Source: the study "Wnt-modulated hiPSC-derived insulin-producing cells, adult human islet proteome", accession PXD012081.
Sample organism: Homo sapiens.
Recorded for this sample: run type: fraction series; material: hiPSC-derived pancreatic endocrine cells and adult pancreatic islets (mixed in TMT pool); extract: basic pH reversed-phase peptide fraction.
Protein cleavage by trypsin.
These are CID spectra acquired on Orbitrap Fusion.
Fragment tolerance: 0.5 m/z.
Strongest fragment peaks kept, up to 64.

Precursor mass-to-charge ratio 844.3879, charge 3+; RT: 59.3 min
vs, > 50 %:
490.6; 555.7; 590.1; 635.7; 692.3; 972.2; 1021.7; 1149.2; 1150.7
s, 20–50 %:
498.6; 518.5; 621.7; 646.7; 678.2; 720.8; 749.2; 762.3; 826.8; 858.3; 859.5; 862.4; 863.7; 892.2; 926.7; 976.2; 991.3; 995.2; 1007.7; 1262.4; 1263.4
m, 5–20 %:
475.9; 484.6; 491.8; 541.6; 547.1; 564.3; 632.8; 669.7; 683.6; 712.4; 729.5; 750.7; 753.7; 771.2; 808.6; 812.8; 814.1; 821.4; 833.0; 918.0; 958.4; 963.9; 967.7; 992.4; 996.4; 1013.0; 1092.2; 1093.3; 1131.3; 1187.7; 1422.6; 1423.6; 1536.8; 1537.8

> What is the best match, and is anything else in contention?
[+229.1629]-C[+57.0215]QPNEHNC[+57.0215]LGTELC[+57.0215]VPMSR - 99%

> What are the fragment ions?
b6^2 498.6; y9^2 547.1; b7^2 555.7; b8^2 635.7; b10^2 720.8; b4 729.5; y6 749.2; b11^2 771.2; b5 858.3; b5 isotope 859.5; y7 862.4; b13^2 892.2; b14^2 972.2; y8 991.3; y8 isotope 992.4; b6 995.2; y17^2 1007.7; b15^2 1021.7; y10-H2O 1131.3; y10 1149.2; y11 1262.4; y11 isotope 1263.4; y12 1422.6; y12 isotope 1423.6; y13 1536.8; y13 isotope 1537.8

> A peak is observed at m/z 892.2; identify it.
That peak, m/z 892.2, is b13^2: the first 13 residues (CQPNEHNCLGTEL), charge 2+.

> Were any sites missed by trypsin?
It has none.

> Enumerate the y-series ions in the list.
y6, y7, y8, y9, y10, y11, y12, y13 and y17.

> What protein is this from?
Prolow-density lipoprotein receptor-related protein 1 (LRP1, Q07954), residues 72 to 90.